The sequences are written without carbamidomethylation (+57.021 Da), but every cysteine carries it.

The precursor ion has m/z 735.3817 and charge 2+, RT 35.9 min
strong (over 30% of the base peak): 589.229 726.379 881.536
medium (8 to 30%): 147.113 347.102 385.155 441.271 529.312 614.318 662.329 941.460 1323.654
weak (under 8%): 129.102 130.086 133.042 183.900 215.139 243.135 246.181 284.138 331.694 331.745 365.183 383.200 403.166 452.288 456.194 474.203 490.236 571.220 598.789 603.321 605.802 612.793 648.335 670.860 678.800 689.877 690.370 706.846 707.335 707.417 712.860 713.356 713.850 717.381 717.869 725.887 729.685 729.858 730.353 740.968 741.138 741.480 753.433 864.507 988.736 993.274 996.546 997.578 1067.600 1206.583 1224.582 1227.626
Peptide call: EICADPRVPWVK [99%]
Elemental formula: C66H104N18O18S | Mass error: -0.6 ppm | Share of listed intensity explained: 85% | Bonds covered: 8 of 11 | Measured neutral mass: 1468.749 Da | Order not shown by the fragments: P6-V8, P9-W10
Ion assignments:
129.102	y1-H2O
130.086	y1-NH3
133.042	imm C(cam)
147.113	y1
215.139	a2
243.135	b2
246.181	y2
284.138	PW internal
347.102	CAD internal
385.155	b3-H2O
403.166	b3
441.271	y7^2+
456.194	b4-H2O
474.203	b4
529.312	y4
571.220	b5-H2O
589.229	b5
605.802	y10-NH3^2+
612.793	b10^2+
614.318	y10^2+
662.329	b11^2+
670.860	y11^2+
726.379	precursor-H2O^2+
864.507	y7-NH3
881.536	y7
941.460	b8
1067.600	y9
1206.583	b10-H2O
1224.582	b10
1227.626	y10
1323.654	b11

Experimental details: Which fragmentation method? HCD. The sample consists of synthetic peptides.